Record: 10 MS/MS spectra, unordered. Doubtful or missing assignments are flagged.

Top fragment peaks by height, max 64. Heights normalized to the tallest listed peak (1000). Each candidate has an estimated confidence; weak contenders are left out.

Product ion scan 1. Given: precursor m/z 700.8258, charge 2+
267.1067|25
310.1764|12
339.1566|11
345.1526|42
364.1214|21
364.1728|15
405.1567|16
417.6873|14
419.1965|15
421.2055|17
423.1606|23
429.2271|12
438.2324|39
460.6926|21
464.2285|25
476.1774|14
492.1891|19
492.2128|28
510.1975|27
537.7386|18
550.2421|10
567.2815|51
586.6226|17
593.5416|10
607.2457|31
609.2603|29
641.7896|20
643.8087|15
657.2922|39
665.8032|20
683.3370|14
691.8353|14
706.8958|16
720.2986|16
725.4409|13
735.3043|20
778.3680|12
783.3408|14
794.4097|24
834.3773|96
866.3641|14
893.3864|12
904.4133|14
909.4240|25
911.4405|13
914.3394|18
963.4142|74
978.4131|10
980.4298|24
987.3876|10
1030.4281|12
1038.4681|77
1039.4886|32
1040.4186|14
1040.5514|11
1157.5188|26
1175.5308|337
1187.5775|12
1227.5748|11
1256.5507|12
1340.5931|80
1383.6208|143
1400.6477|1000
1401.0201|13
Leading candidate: [Delta:H(2)C(2)]-AQHEDQVEQYK
Match confidence: moderate
Competing matches: none close
Assigned peaks:
310.18,y2
417.69,b7^2+
421.21,y3-NH3
438.23,y3
492.21,b4
537.74,b9-NH3^2+
550.24,y4-NH3
567.28,y4
607.25,b5
735.30,b6
794.41,y6
834.38,b7
909.42,y7
963.41,b8
1038.47,y8
1157.52,y9-H2O
1175.53,y9
1400.65,prec

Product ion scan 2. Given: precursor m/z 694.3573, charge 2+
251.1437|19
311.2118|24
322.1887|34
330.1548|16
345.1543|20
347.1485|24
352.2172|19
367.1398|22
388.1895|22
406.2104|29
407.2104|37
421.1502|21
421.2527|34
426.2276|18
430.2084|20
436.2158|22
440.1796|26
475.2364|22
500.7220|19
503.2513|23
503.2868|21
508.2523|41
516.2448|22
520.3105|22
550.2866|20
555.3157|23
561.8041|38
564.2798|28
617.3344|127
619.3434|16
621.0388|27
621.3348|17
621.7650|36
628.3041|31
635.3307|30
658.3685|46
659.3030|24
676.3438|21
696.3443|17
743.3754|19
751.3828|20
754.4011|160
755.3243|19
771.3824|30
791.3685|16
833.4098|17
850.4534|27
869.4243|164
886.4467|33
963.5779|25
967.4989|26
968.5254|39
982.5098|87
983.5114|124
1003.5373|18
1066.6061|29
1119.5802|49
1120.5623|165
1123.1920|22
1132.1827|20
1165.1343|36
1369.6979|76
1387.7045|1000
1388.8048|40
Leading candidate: [Delta:H(2)C(2)]-ELHLDHNQISR
Match confidence: moderate
Competing matches: none close
Assigned peaks:
251.14,b2-H2O
367.14,int DHN
406.21,b3
503.29,y4
617.33,y5
754.40,y6
771.38,b6
869.42,y7
982.51,y8
1119.58,y9
1387.70,prec

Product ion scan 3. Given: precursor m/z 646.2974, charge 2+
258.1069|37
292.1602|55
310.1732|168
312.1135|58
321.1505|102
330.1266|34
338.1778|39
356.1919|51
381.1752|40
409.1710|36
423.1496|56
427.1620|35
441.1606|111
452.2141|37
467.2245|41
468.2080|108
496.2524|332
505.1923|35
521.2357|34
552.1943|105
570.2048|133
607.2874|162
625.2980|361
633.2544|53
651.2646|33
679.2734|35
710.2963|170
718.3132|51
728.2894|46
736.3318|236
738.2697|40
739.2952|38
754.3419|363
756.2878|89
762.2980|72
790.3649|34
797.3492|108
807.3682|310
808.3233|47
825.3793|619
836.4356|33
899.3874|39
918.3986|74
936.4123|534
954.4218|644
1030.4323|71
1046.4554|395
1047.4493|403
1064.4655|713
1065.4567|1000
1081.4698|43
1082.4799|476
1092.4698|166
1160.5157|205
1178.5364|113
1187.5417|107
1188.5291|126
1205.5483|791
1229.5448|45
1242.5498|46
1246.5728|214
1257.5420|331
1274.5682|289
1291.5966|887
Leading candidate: no peptide assigned

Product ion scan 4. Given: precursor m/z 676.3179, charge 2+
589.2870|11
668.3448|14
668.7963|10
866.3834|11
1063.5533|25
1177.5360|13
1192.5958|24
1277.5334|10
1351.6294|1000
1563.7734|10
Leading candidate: HESMISELEVR and a sodium ion in place of a proton (+21.982 Da), position not fixed by the fragments
Match confidence: weak
Competing matches: none close
Assigned peaks:
1063.55,y9
1177.54,b10
1351.63,prec

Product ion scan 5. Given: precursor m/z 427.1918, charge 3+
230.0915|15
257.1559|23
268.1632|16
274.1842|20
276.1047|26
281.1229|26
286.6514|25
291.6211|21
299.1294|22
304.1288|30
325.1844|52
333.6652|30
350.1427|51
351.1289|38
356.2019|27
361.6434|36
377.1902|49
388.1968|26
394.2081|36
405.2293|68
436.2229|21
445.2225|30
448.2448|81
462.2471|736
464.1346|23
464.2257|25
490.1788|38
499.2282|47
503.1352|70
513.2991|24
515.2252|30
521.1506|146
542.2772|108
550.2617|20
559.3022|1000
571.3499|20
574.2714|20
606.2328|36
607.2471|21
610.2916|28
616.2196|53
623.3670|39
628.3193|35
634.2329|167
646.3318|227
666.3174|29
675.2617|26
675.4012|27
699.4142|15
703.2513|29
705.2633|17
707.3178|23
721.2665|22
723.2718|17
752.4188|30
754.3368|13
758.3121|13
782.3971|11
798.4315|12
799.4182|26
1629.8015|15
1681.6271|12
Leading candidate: C[Cysteinyl]SGPGLSPGMVR
Match confidence: moderate
Competing matches: none close
Assigned peaks:
257.16,y2-NH3
268.16,int PGL
274.18,y2
388.20,y3-NH3
405.23,y3
445.22,y4-NH3
448.24,y9-H2O^2+
462.25,y4
464.13,b4
503.14,b5-H2O
521.15,b5
542.28,y5-NH3
559.30,y5
616.22,b6-H2O
628.32,y6-H2O
634.23,b6
646.33,y6
703.25,b7-H2O
721.27,b7
798.43,y8-H2O
799.42,y8-NH3

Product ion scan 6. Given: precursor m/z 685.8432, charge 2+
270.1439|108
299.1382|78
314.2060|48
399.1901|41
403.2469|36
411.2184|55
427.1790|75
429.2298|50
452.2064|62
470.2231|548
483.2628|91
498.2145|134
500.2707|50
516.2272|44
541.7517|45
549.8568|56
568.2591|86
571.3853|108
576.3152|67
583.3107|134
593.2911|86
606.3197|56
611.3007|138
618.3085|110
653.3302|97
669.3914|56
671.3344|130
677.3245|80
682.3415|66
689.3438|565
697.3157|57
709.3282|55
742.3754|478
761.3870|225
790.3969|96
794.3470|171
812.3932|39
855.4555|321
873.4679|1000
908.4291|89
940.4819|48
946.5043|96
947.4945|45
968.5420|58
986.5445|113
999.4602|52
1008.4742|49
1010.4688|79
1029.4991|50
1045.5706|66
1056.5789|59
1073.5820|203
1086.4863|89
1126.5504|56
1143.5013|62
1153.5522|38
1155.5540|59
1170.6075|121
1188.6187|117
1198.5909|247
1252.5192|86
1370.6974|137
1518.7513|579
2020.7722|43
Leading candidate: AED[Dehydrated]SLLAAEEAAAK
Match confidence: weak
Competing matches: AE[Dehydrated]DSLLAAEEAAAK (very weak)
Assigned peaks under the best match:
314.21,int SLL
427.18,int ED[Dehydrated]SL
470.22,a5
498.21,b5
583.31,a6
593.29,b6-H2O
611.30,b6
618.31,y6
671.33,y7-H2O
677.32,prec-NH3^2+
682.34,b7
689.34,y7
742.38,y8-H2O
855.46,y9-H2O
873.47,y9
968.54,y10-H2O
986.54,y10
1073.58,y11
1153.55,b12
1170.61,y12

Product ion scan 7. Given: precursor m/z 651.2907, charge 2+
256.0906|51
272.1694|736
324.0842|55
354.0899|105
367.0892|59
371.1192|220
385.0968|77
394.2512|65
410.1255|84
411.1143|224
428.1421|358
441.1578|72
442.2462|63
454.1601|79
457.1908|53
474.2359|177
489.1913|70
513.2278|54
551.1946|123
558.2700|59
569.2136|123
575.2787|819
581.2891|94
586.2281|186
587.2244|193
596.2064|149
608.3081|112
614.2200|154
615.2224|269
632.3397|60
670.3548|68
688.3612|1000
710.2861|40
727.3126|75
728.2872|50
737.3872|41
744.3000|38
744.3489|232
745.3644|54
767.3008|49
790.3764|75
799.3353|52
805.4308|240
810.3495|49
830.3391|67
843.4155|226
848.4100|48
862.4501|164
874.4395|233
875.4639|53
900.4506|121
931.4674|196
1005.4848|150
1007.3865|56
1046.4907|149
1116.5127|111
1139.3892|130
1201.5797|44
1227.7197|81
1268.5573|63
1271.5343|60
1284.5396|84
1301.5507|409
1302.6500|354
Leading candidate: [Delta:H(2)C(2)]-DNDGWLTSDPR
Match confidence: strong
Competing matches: none close
Assigned peaks:
256.09,b2
272.17,y2
354.09,b3-NH3
371.12,b3
410.13,b4-H2O
411.11,b4-NH3
428.14,b4
474.24,y4
575.28,y5
586.23,a5
596.21,b5-H2O
614.22,b5
670.35,y6-H2O
688.36,y6
710.29,b6-NH3
727.31,b6
810.35,b7-H2O
874.44,y7
931.47,y8
1046.49,y9

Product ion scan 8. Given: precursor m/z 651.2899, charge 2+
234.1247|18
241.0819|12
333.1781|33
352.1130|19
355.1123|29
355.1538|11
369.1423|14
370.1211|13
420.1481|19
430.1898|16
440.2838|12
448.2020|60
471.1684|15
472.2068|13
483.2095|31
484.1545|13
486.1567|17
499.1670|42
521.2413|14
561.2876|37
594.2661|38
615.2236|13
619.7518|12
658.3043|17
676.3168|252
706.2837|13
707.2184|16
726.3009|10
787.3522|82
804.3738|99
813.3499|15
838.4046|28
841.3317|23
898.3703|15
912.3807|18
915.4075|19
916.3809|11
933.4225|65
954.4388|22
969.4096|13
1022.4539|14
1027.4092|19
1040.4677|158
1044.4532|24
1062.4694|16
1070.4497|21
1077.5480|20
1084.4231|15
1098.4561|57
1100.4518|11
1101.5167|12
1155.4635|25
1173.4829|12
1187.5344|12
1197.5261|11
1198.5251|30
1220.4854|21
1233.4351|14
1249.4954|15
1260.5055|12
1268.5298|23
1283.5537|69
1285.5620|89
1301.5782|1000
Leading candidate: NFSDNQLQEGK with a sodium ion in place of a proton (+21.982 Da) (unlocalised)
Match confidence: weak
Competing matches: none close
Assigned peaks:
234.12,a2
333.18,y3
486.16,b4
594.27,y10^2+
813.35,a7
841.33,b7
969.41,b8
1022.45,y9-H2O
1040.47,y9
1070.45,a9
1098.46,b9
1155.46,b10
1187.53,y10
1301.58,prec

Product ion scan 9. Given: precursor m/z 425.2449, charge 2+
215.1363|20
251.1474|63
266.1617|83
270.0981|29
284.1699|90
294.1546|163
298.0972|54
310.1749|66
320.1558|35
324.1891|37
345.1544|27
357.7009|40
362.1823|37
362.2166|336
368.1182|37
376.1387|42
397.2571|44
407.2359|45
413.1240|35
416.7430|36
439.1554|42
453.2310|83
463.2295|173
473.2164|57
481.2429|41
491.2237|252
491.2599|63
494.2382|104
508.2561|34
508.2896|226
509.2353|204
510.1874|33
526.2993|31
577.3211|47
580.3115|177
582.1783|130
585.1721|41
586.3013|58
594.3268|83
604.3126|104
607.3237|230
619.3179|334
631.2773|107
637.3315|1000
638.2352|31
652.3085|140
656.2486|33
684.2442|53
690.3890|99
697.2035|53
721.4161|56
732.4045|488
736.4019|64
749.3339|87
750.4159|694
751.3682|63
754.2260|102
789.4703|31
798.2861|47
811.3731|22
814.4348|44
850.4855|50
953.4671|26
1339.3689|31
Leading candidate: VLE[Dehydrated]ELHK
Match confidence: moderate
Competing matches: VLEE[Dehydrated]LHK (very weak)
Assigned peaks under the best match:
266.16,y2-H2O
284.17,y2
324.19,b3
397.26,y3
453.23,b4
491.22,int E[Dehydrated]ELH
508.29,y4-H2O
526.30,y4
619.32,y5-H2O
637.33,y5
732.40,y6-H2O
750.42,y6

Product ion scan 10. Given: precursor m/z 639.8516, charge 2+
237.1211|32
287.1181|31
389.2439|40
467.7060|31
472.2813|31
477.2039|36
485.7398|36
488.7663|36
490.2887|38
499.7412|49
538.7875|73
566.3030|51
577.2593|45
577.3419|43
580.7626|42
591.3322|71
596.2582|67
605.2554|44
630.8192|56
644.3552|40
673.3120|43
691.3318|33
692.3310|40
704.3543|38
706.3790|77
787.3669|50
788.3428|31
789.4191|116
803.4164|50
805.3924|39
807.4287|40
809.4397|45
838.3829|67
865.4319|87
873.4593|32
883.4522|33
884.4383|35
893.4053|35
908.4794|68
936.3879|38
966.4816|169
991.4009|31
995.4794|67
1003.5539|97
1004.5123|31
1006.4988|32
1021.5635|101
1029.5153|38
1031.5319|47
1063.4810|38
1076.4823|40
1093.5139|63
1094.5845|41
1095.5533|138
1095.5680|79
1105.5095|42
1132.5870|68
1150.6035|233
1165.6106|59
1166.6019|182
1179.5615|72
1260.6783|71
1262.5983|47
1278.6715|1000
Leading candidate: no reliable match

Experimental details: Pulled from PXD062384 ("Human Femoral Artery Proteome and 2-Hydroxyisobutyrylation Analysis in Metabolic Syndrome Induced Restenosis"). Source organism: Homo sapiens. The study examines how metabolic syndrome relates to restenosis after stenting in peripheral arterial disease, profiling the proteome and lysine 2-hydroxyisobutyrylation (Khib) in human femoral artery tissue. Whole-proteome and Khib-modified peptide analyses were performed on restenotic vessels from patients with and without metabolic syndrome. Enzyme used for proteolysis: trypsin. Mass spectrometer: timsTOF Pro. Multiply charged fragments may be listed at their singly charged m/z, since the data were charge-deconvoluted.